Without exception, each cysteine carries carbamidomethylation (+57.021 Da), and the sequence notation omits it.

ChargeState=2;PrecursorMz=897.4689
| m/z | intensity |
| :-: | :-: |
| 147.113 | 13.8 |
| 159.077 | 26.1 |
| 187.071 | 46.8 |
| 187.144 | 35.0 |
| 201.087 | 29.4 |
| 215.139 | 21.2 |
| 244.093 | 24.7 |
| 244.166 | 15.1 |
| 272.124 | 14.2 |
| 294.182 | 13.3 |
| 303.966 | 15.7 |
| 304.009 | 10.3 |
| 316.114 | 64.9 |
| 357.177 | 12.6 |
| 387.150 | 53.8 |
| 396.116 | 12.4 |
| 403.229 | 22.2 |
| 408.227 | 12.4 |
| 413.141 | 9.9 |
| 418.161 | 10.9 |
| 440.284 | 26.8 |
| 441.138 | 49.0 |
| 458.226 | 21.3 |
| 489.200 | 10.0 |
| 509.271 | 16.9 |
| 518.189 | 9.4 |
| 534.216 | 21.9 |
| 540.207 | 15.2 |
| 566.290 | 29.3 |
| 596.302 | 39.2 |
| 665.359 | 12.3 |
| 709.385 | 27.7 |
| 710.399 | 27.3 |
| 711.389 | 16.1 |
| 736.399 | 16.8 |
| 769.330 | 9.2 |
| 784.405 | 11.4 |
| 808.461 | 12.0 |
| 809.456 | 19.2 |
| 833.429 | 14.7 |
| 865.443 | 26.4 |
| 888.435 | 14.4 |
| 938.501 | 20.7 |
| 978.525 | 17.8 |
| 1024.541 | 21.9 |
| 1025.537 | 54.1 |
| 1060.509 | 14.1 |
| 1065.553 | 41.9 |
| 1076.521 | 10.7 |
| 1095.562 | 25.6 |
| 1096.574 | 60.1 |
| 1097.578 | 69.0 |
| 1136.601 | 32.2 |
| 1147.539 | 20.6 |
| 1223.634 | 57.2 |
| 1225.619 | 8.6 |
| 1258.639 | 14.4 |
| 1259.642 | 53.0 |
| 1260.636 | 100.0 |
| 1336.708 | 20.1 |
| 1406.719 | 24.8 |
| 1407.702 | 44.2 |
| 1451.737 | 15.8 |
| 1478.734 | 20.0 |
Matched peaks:
* 147.113 = y(1)
* 187.144 = a(2)
* 215.139 = b(2)
* 357.177 = internal LQD
* 403.229 = y(4)
* 458.226 = b(4)
* 566.290 = y(5)
* 665.359 = y(6)
* 736.399 = y(7)
* 865.443 = y(8)
* 978.525 = y(9)
* 1065.553 = y(10)
* 1136.601 = y(11)
* 1223.634 = y(12)
* 1336.708 = y(13)
* 1451.737 = y(14)
Top candidate: TLQDLSASLEAVYGQAK (very high)
PTMs: none
Monoisotopic mass: 1792.9207 Da
Precursor mass error: +1.4 ppm
Matched intensity: 24%
Bonds covered: 13 of 16
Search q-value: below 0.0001
From protein: Serine/threonine kinase 31 (STK31, A0AAA9TTV1)
Position in protein: 474-490
Residues the ladder does not order: T1-L2, G14-A16
Looks chimeric with: DAEAFYASEVLSTNFK, 2+, precursor 896.43. Ions: b(2) 187.071, y(2) 294.182, b(3) 316.114, b(4) 387.150, y(3) 408.227, y(4) 509.271, b(5) 534.216, y(5) 596.302, y(6) 709.385, y(7) 808.461, y(10) 1095.562, y(11) 1258.639

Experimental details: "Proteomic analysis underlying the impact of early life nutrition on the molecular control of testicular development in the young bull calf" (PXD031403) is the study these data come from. Material from Bos taurus was analysed. Conditions of this sample: material: testes parenchyma. Digestion of the proteins employed trypsin. Acquisition details: instrument Q Exactive, fragmentation HCD.